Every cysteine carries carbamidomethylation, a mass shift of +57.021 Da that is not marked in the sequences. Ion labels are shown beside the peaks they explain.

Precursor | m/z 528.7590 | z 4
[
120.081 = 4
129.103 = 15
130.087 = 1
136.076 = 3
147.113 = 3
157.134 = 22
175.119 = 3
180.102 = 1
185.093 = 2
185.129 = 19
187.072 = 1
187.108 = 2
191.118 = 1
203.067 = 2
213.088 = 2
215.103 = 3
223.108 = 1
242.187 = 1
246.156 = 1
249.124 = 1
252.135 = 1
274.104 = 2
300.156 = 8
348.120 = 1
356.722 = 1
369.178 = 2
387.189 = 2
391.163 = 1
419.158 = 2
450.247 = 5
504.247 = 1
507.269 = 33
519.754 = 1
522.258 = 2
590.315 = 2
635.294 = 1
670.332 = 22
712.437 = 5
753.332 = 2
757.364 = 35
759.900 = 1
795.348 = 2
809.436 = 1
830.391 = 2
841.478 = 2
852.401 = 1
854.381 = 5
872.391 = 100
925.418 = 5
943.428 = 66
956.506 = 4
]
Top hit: none found

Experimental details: Source organism: Borreliella burgdorferi. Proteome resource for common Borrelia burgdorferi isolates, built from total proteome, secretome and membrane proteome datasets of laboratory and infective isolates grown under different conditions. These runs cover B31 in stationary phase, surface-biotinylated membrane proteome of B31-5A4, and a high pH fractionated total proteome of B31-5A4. The sample: run type: fraction series; strain: B31-5A4; extract: total proteome, high pH reversed-phase fractionation; fraction: fraction 13.